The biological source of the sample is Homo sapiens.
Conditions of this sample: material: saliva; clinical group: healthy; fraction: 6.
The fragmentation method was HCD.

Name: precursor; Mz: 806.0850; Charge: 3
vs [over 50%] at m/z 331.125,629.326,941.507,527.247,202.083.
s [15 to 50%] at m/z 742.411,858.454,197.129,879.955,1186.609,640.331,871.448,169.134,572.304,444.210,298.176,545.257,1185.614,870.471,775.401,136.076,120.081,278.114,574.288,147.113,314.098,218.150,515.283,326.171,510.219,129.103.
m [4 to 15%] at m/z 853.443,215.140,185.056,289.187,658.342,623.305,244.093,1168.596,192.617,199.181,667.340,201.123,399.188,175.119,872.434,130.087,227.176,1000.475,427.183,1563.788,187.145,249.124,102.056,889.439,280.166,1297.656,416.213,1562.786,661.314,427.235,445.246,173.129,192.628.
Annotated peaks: y1 +K 147.113 | y2 +A 218.150 | y3 +A 289.187 | y5 +PE 515.283 | y6 +G 572.304 | y7 +G 629.326 | y8 +L 742.411 | y9 +Q 870.471 | y10 +A 941.507 | y12 +SR[+0.9840] 1185.614 | y15 +TFE 1562.786 | y17²⁺ +PV 879.955 | b2 +SN 202.083 | b3 +E 331.125 | b4 +I 444.210 | b5 +T 545.257 | b6 +I 658.342 | y1-H2O 129.103 | y1-NH3 130.087 | y2-NH3 201.123 | y9-NH3 853.443 | y12-NH3 1168.596 | y17-NH3²⁺ 871.448 | b2-NH3 185.056 | b3-NH3 314.098 | b4-NH3 427.183 | b5-H2O 527.247 | b6-H2O 640.331 | a4 416.213 | int PV-CO 169.134 | int IT-CO 187.145 | int PV 197.129 | int IT 215.140 | int NE 244.093 | int TF 249.124 | int PVT-H2O 280.166 | int PVT 298.176 | int PVTF 445.246 | int PVTFE 574.288 | imm(E) 102.056 | imm(F) 120.081 | y12 iso1 1186.609 | y15 iso1 1563.788
Top hit: SNEITIPVTFESR[+0.9840]AQLGGPEAAK, 90% / SNEITIPVTFESRAQ[+0.9840]LGGPEAAK, 10%
Modifications: citrullination on R13
Formula: C105H170N28O37
Calculated mass: 2415.2282 Da
Matched intensity: 79%
From protein: Heat shock protein beta-1 (HSPB1, P04792)
Location: 176-198
Residues the ladder does not order: S1-N2, P7-V8, T9-E11, S12-R13, P19-E20